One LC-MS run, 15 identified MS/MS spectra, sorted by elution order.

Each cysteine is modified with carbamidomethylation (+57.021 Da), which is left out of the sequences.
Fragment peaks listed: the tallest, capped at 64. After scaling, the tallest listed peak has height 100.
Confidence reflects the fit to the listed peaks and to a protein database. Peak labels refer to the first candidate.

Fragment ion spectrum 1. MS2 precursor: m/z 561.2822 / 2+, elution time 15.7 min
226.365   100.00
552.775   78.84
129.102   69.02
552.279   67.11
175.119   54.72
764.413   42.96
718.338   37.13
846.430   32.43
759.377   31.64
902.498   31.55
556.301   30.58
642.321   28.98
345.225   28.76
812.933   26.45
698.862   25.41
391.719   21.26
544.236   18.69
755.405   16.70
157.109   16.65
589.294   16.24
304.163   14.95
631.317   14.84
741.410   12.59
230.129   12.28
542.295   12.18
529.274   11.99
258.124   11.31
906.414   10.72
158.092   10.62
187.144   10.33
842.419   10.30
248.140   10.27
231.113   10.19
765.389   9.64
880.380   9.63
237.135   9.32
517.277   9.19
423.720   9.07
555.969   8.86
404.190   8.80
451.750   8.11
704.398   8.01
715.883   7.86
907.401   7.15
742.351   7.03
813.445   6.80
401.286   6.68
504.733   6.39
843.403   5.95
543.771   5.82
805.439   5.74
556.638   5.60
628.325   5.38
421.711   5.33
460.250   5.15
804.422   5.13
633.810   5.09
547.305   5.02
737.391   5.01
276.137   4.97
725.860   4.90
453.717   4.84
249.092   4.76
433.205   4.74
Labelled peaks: parent-NH3++ 552.775 | parent-H2O++ 552.279 | y1 175.119 | y6 718.338 | y7 846.430 | y3 345.225 | y1-H2O 157.109 | y5 589.294 | b2-H2O 258.124 | y1-NH3 158.092 | a2 248.140 | y7++ 423.720 | y4 460.250 | b2 276.137
Assignment: QFKEEDGLR
P(correct): 0.99
Formula: C48H76N14O17; Calculated mass: 1120.5513 Da; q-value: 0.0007; From protein: Vesicle-associated membrane protein-associated protein B/C (VAPB, O95292); Protein's organism: Homo sapiens; Order not fixed by the main ion series: Q1-F2, G7-L8
Probably mixed in: ITM[+15.9949]QNLNDR (2+), giving y3 404.190 | y4 517.277 | y5 631.317 | y6 759.377 | y7 906.414

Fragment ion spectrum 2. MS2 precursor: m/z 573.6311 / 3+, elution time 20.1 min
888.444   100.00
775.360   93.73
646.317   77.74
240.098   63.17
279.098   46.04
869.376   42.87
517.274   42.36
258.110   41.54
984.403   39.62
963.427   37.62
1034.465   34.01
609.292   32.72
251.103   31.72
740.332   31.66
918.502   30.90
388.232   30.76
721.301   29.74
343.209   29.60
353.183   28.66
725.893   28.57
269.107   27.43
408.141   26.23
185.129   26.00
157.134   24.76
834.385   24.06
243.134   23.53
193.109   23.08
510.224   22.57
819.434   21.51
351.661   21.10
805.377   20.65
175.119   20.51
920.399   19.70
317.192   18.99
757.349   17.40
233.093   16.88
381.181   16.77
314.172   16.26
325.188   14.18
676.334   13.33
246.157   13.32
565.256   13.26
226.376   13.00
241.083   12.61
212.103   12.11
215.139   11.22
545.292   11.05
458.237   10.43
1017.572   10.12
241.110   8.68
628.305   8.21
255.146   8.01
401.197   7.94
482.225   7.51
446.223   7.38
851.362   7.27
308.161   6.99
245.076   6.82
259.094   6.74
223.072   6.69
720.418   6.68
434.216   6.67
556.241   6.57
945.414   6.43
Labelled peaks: y9 918.502 | y15++ 725.893 | b2 269.107 | y8 819.434 | b7++ 351.661 | y1 175.119 | b6 565.256 | y10 1017.572 | a2 241.110 | b13-H2O++ 628.305 | b8++ 401.197
Assignment: HMPGAAHVVGSQTLASR
P(correct): 0.90
Formula: C72H119N25O22S; Calculated mass: 1717.8682 Da; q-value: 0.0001; From protein: Protein Shroom3 (SHROOM3, Q8TF72); Protein's organism: Homo sapiens; Order not fixed by the main ion series: H1-M2, P3-A6, G10-S16
Probably mixed in: EQLEEEAAAR (2+), giving y2 246.157 | b2 258.110 | y3 317.192 | y4 388.232 | y5 517.274 | y6 646.317 | y7 775.360 | y8 888.444

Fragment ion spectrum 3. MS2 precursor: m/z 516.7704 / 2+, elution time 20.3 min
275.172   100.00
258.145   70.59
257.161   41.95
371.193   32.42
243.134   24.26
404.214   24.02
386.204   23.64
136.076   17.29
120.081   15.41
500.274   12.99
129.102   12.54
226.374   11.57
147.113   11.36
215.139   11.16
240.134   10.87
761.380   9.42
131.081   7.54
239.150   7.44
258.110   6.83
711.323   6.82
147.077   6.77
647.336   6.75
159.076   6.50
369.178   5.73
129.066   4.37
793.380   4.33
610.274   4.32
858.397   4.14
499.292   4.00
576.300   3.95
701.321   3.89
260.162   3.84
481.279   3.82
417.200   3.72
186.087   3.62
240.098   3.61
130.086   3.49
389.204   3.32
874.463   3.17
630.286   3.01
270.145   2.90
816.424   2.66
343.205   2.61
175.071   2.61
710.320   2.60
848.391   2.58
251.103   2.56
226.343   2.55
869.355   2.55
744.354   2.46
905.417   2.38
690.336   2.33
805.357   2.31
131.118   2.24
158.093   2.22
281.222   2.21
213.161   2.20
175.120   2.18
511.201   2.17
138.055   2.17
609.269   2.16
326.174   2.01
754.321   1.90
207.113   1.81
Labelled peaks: b4 386.204 | y1-H2O 129.102 | y1 147.113 | y7 761.380 | a2 131.081 | y6 647.336 | b2 159.076 | b4-NH3 369.178 | y5 576.300 | y1-NH3 130.086 | y8 874.463 | y7-NH3 744.354
Assignment: SALNASDNLK
P(correct): 0.90
Formula: C42H73N13O17; Calculated mass: 1031.5247 Da; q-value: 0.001; From protein: SUN domain-containing ossification factor (SUCO, Q9UBS9); Protein's organism: Homo sapiens; Order not fixed by the main ion series: S1-A2, S6-L9

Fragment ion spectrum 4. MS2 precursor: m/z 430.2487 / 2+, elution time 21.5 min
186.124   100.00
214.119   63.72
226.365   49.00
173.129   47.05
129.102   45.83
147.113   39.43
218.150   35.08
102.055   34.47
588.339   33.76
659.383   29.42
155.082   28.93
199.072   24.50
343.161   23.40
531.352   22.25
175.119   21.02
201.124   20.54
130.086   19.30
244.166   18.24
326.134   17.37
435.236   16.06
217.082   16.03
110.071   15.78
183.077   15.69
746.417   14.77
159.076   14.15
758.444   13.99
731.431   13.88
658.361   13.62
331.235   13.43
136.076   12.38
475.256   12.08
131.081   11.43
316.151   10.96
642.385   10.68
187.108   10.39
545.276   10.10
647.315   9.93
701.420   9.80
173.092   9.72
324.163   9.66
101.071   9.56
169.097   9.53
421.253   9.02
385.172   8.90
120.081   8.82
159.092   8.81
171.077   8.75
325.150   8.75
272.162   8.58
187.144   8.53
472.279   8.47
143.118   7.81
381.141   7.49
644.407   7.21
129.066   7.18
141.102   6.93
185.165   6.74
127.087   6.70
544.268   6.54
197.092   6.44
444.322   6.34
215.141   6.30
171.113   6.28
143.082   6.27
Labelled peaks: y1-H2O 129.102 | y1 147.113 | y2 218.150 | immonium E 102.055 | y5 588.339 | y2-NH3 201.124 | y1-NH3 130.086 | a3 244.166 | b2 159.076 | y7 758.444 | y4 475.256 | a2 131.081 | y6 701.420 | immonium Q 101.071 | b3 272.162
Assignment: TGILQEAK
P(correct): 0.99
Formula: C37H66N10O13; Calculated mass: 858.4811 Da; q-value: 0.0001; From protein: Synaptopodin-2 (SYNPO2, Q9UMS6); Protein's organism: Homo sapiens; Order not fixed by the main ion series: Q5-E6

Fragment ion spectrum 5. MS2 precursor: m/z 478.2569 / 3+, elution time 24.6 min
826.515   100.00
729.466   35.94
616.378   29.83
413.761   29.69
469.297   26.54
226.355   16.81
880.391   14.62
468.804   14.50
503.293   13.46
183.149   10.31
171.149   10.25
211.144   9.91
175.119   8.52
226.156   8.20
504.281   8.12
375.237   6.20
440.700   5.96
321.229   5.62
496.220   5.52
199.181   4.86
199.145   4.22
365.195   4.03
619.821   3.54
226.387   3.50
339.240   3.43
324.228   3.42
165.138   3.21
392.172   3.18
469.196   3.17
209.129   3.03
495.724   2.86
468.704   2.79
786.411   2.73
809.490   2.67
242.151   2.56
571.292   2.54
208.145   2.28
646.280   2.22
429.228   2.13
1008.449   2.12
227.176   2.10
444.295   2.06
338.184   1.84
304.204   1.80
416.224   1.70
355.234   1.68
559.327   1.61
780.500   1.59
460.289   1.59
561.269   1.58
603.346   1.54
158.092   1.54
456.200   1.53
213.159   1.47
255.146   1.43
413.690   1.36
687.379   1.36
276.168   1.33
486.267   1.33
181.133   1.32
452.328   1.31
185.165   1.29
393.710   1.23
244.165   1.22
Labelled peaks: y8 880.391 | a2 171.149 | y1 175.119 | y8++ 440.700 | y9-NH3++ 496.220 | b2 199.145 | y7++ 392.172 | y9-H2O++ 495.724 | y6 646.280 | y9 1008.449 | y4 416.224 | y10++ 561.269 | y1-NH3 158.092 | y2-NH3 255.146 | b2-H2O 181.133
Assignment: VVIIQPHDDGSPR
P(correct): 0.90
Formula: C62H101N19O20; Calculated mass: 1431.7470 Da; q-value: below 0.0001; From protein: Signal-induced proliferation-associated 1-like protein 2 (SIPA1L2, Q9P2F8); Protein's organism: Homo sapiens; Order not fixed by the main ion series: G10-P12

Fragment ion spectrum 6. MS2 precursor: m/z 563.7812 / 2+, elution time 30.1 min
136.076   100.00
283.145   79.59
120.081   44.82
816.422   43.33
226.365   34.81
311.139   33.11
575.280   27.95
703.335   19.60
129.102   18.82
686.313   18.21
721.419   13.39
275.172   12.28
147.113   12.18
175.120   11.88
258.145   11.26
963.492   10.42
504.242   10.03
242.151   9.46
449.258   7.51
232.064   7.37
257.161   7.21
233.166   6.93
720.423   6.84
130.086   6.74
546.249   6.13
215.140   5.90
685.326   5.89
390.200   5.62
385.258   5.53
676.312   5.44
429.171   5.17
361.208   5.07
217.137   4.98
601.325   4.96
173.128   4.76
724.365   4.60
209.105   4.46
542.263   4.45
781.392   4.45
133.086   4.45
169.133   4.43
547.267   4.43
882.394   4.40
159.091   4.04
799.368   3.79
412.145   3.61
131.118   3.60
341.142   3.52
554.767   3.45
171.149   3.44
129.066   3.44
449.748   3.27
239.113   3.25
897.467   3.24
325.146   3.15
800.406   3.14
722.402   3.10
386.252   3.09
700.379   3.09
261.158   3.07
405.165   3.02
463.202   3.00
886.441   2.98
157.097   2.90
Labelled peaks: immonium Y 136.076 | a2 283.145 | immonium F 120.081 | y7 816.422 | b2 311.139 | y5 575.280 | y6 703.335 | y1-H2O 129.102 | y6-NH3 686.313 | y2 275.172 | y1 147.113 | y2-NH3 258.145 | y8 963.492 | y4 504.242 | int LQ 242.151 | y2-H2O 257.161 | int FL-CO 233.166 | y1-NH3 130.086 | y6-H2O 685.326 | y3 390.200 | int QAND 429.171 | int FL 261.158
Assignment: YFLQANDQK
P(correct): 0.99
Formula: C51H75N13O16; Calculated mass: 1125.5455 Da; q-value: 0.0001; From protein: Pleckstrin homology domain-containing family A member 2 (PLEKHA2, Q9HB19); Protein's organism: Homo sapiens; Order not fixed by the main ion series: none

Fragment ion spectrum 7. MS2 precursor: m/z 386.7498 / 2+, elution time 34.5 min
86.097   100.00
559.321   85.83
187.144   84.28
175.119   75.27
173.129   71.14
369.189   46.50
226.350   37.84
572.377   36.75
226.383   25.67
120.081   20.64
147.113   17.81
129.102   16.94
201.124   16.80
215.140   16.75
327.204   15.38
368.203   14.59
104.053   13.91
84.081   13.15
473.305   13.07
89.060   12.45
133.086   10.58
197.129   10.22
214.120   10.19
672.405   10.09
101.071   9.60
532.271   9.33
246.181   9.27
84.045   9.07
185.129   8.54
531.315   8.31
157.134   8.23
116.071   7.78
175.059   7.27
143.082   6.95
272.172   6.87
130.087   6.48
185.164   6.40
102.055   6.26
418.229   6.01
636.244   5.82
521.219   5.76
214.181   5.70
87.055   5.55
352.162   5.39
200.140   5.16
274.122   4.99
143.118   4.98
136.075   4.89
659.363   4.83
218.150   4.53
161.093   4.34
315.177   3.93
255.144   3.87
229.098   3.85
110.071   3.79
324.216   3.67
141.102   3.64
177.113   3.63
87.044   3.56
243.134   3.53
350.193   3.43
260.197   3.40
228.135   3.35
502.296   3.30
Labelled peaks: immonium L/I 86.097 | a2 173.129 | y5 572.377 | y1 147.113 | y1-H2O 129.102 | b2 201.124 | int LVN 327.204 | immonium K-NH3 84.081 | y4 473.305 | y2 246.181 | y1-NH3 130.087 | immonium N 87.055
Assignment: SLVNIVK
P(correct): 0.95
Formula: C35H65N9O10; Calculated mass: 771.4854 Da; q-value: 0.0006; From protein: FAST kinase domain-containing protein 5, mitochondrial (FASTKD5, Q7L8L6); Protein's organism: Homo sapiens; Order not fixed by the main ion series: S1-L2, N4-I5

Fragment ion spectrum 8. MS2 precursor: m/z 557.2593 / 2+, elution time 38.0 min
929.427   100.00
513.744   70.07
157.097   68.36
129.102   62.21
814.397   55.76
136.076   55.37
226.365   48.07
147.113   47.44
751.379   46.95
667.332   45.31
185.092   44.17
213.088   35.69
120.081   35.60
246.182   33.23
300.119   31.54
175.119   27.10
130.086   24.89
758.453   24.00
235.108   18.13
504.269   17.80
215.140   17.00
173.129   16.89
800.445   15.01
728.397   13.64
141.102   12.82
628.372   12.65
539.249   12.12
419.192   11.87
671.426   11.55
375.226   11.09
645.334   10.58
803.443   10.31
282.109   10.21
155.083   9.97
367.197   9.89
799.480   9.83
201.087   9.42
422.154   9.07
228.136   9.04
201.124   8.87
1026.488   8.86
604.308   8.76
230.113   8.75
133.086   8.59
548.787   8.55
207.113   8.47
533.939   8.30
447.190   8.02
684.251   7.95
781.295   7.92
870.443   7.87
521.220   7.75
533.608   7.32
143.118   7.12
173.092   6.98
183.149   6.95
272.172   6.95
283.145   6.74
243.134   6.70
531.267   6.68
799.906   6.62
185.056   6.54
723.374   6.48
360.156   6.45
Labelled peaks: y7 929.427 | y8++ 513.744 | a2 157.097 | y1-H2O 129.102 | y6 814.397 | immonium Y 136.076 | y1 147.113 | y5 667.332 | b2 185.092 | int PD 213.088 | immonium F 120.081 | y2 246.182 | b3 300.119 | y1-NH3 130.086 | y4 504.269 | a4 419.192 | y3 375.226 | b3-H2O 282.109 | int YEE 422.154 | y8 1026.488 | b4 447.190 | int PDF 360.156
Assignment: SPDFYEEVK
P(correct): 0.99
Formula: C51H72N10O18; Calculated mass: 1112.5026 Da; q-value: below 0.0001; From protein: Dedicator of cytokinesis protein 8 (DOCK8, Q8NF50); Protein's organism: Homo sapiens; Order not fixed by the main ion series: none

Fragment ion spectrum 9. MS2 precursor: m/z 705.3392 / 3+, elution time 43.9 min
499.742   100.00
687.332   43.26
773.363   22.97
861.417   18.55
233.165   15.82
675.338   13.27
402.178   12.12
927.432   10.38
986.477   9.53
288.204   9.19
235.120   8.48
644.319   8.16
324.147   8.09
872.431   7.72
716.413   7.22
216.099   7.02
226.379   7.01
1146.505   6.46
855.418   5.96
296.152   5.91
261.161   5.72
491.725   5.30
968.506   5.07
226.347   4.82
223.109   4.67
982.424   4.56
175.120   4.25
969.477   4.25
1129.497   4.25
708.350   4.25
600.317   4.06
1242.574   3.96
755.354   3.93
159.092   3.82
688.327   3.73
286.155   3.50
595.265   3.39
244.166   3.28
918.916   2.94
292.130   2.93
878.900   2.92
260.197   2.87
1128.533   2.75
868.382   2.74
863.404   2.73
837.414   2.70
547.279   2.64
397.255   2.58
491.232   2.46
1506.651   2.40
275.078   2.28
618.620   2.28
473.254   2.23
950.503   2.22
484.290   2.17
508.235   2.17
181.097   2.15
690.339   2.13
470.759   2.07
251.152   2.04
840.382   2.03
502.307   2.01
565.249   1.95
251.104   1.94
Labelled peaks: y6 773.363 | a2 233.165 | y15++ 927.432 | y8 986.477 | y5 644.319 | y7 872.431 | y9 1146.505 | b7 855.418 | b2 261.161 | b8 968.506 | int PHLCSL 708.350 | b10 1242.574 | y6-H2O 755.354 | int PHLCS 595.265 | y14++ 878.900 | y2 260.197 | b9 1128.533 | b7-H2O 837.414 | y3 397.255 | y12 1506.651 | y15+++ 618.620 | b8-H2O 950.503 | y4 484.290 | int PHLC 508.235 | y9-NH3++ 565.249
Assignment: IFPHLCSLCNVECSHLK
P(correct): 0.99
Formula: C91H144N26O26S3; Calculated mass: 2112.9907 Da; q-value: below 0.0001; From protein: Zinc finger protein 638 (ZNF638, Q14966); Protein's organism: Homo sapiens; Order not fixed by the main ion series: I1-F2, H4-L5, C6-S7, L16-K17

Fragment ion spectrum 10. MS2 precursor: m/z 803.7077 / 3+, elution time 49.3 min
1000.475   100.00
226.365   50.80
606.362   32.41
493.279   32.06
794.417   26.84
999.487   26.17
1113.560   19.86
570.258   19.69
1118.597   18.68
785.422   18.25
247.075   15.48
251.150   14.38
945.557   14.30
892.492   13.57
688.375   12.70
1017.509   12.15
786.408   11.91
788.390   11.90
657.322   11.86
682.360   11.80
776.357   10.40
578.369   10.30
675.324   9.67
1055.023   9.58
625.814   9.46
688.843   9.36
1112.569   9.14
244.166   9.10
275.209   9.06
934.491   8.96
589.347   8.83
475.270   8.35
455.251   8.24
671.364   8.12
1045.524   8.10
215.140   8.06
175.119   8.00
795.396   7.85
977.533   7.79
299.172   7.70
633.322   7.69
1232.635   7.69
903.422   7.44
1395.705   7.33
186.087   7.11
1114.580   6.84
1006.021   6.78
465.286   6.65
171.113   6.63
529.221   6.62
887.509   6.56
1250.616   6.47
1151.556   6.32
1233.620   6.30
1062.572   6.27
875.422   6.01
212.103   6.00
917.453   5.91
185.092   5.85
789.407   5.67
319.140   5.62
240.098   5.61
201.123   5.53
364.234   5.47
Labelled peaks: y9 1118.597 | b2 247.075 | y17++ 1017.509 | y10 1232.635 | y11 1395.705
Assignment: MDEPNAEQVYNPSQFENLRK
P(correct): 0.90
Formula: C103H157N29O36S; Calculated mass: 2408.1067 Da; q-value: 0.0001; From protein: Isoform 5 of Synaptotagmin-like protein 2 (SYTL2, Q9HCH5-7); Protein's organism: Homo sapiens; Order not fixed by the main ion series: M1-D2, P4-V9, P12-K20

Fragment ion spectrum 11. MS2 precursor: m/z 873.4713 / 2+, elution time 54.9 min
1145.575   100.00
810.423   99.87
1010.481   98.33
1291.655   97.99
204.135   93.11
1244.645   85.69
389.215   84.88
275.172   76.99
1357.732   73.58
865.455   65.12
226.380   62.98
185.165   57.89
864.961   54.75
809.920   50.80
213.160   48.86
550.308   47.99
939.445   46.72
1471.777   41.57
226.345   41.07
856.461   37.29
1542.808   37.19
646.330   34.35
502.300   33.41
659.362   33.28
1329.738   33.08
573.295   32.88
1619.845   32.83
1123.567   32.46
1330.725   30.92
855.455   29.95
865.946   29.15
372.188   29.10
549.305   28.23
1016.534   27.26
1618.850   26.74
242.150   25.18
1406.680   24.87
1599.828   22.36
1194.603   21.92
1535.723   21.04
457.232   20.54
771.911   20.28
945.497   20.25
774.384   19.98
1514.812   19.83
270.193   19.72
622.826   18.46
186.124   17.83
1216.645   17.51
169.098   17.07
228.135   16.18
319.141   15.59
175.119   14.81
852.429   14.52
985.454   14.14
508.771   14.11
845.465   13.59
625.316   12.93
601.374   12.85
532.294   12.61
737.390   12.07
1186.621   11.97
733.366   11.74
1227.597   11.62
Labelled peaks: b10 1145.575 | y2 204.135 | b11 1244.645 | y4 389.215 | y3 275.172 | b12 1357.732 | parent-NH3++ M+1 865.455 | parent-NH3++ 864.961 | b13 1471.777 | b14 1542.808 | y5 502.300 | a12 1329.738 | b10++ 573.295 | y4-NH3 372.188 | b9 1016.534 | b15 1599.828 | b14++ 771.911 | b8 945.497 | a14 1514.812 | b2 270.193 | b11++ 622.826 | y2-H2O 186.124 | a11 1216.645 | b9++ 508.771 | y6 601.374
Assignment: RLPWATGYAEVINAGK
P(correct): 0.99
Formula: C80H124N22O22; Calculated mass: 1744.9261 Da; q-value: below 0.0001; From protein: Protein phosphatase 1H (PPM1H, Q9ULR3); Protein's organism: Homo sapiens; Order not fixed by the main ion series: R1-L2, P3-Y8
Probably mixed in: VLEDPAIASDESFGAVK (2+), giving b2 213.160 | b4 457.232 | b6 625.316 | y9 939.445 | y10 1010.481 | y11 1123.567 | y12 1194.603 | y13 1291.655 | y14 1406.680 | y15 1535.723

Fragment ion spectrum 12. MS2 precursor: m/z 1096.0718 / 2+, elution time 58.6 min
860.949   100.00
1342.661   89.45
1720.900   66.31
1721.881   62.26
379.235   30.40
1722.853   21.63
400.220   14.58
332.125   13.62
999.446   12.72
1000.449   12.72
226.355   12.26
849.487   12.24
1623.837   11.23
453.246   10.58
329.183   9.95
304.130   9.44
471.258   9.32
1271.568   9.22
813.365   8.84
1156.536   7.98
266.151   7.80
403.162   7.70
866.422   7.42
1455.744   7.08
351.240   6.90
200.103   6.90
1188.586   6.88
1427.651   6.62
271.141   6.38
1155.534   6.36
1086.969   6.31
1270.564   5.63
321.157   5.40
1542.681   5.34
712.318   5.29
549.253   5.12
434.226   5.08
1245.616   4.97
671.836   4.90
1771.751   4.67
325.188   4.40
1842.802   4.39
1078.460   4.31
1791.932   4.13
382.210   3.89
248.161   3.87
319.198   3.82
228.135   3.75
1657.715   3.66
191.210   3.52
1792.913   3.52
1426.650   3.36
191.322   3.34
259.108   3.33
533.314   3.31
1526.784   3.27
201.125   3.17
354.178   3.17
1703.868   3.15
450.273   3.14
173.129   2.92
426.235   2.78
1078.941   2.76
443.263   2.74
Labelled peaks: y17++ 860.949 | y13 1342.661 | y17 1720.900 | int PPAL 379.235 | b4 400.220 | b9 849.487 | y16 1623.837 | b5-H2O 453.246 | b3 329.183 | b5 471.258 | int APP 266.151 | y7 866.422 | y14 1455.744 | int QA 200.103 | y11 1188.586 | int QAA 271.141 | y12 1245.616 | y13++ 671.836 | int GAPV 325.188 | y18 1791.932 | b4-H2O 382.210 | int VQ 228.135 | int PPALPG 533.314 | y15 1526.784 | b2 201.125 | y17-NH3 1703.868 | a2 173.129 | a5 443.263
Assignment: TVQAAPPALPGPPGAPVNMYSR
P(correct): 0.99
Formula: C98H155N27O28S; Calculated mass: 2190.1256 Da; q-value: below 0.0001; From protein: Protein transport protein Sec16A (SEC16A, O15027); Protein's organism: Homo sapiens; Order not fixed by the main ion series: T1-V2, P12-A15, P16-R22

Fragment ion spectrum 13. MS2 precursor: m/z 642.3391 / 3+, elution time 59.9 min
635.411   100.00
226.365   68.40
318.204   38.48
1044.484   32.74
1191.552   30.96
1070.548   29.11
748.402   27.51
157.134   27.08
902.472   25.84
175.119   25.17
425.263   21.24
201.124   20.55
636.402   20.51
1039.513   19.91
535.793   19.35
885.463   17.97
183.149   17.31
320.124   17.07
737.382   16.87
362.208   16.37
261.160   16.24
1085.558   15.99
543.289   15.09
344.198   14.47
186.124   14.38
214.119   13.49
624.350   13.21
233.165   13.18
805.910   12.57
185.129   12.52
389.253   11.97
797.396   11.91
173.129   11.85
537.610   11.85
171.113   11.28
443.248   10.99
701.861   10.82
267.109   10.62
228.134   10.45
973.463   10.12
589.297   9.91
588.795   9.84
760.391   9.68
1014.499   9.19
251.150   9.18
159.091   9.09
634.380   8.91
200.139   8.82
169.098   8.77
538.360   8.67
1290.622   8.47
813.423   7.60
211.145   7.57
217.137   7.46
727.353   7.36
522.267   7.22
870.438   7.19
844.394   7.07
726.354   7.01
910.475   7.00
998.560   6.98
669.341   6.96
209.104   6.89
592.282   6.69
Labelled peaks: y5++ 318.204 | b9 1044.484 | b10 1191.552 | y1 175.119 | y3 425.263 | b11 1290.622
Assignment: GMLYLHEEAFVPILHR
P(correct): 0.90
Formula: C90H137N23O22S; Calculated mass: 1924.0029 Da; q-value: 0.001; From protein: Mitogen-activated protein kinase kinase kinase 21 (MAP3K21, Q5TCX8); Protein's organism: Homo sapiens; Order not fixed by the main ion series: G1-A9, P12-I13, L14-H15

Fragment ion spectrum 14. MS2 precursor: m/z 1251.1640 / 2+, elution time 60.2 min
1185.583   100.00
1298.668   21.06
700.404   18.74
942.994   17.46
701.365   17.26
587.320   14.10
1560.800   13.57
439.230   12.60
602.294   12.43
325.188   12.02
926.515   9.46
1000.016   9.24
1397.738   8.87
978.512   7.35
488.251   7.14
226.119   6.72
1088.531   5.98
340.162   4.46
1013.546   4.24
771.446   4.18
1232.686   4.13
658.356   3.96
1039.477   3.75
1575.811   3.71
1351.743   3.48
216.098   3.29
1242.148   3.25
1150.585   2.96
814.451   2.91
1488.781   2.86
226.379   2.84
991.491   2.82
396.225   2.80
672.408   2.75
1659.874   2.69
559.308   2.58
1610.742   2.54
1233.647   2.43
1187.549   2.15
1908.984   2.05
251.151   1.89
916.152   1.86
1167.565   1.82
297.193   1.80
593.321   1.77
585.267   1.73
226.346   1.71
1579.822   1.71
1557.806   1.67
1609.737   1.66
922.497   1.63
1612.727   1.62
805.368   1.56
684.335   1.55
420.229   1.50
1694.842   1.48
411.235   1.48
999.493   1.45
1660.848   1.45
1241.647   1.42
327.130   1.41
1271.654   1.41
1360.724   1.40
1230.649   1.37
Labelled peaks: y8 926.515 | y9 1013.546 | b14 1575.811 | y12 1351.743 | parent-H2O++ 1242.148 | b10 1150.585 | b13 1488.781 | y17 1908.984 | b2 251.151 | y14 1579.822 | b14-H2O 1557.806 | b8 922.497 | y3 420.229 | y15 1694.842 | b12 1360.724
Assignment: HLQTITLDNNPLQSPPAQICIK
P(correct): 0.90
Formula: C109H181N31O34S; Calculated mass: 2500.3108 Da; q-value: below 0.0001; From protein: DISP complex protein LRCH3 (LRCH3, Q96II8); Protein's organism: Homo sapiens; Order not fixed by the main ion series: H1-L2, Q3-I5, T6-L7, P11-L12, P15-I19, C20-K22

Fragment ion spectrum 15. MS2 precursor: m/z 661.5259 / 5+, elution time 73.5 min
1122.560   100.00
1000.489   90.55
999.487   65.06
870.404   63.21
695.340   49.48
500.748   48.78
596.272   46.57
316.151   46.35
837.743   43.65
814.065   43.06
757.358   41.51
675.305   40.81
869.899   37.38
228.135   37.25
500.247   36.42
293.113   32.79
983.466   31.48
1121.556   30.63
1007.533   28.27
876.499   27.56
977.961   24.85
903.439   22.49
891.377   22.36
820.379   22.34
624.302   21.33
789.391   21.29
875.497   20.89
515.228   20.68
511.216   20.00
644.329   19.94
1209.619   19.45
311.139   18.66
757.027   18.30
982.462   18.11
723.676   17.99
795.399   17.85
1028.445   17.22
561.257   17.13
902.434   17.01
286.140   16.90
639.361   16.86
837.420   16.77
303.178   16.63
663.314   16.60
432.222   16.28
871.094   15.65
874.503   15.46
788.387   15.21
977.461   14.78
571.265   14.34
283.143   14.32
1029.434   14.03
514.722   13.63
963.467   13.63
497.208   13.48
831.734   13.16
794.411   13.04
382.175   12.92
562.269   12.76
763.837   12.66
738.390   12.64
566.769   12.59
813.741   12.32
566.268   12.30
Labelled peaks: y14++ M+1 870.404 | b6 695.340 | b5 596.272 | y19+++ M+1 757.358 | y14++ 869.899 | y16++ M+1 977.961 | y24+++ 903.439 | y7 891.377 | y19+++ 757.027 | y8 1028.445 | b3 286.140 | y16++ 977.461 | y9++ 571.265 | y8++ 514.722 | b7 794.411
Assignment: VADYFVVAGLTDVSKPLEEEIHFNDACHK
P(correct): 0.90
Formula: C148H223N37O47S; Calculated mass: 3302.5918 Da; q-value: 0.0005; From protein: C-myc promoter-binding protein (DENND4A, Q7Z401); Protein's organism: Homo sapiens; Order not fixed by the main ion series: V1-D3, Y4-F5, A8-L10, T11-V13, S14-K15, P16-E20, F23-K29

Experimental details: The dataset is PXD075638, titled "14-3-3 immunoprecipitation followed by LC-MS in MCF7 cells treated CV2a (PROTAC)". Organism of origin: Homo sapiens. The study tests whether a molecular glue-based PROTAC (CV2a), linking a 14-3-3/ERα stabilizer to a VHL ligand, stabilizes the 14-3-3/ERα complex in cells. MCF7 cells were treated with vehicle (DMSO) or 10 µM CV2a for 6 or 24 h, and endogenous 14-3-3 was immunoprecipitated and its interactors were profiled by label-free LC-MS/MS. Sample details: strain: MCF7; material: cells; extract: pan-14-3-3 immunoprecipitation. Proteolysis: trypsin. For these measurements the instrument was Orbitrap Exploris 480 and fragmentation was done by HCD.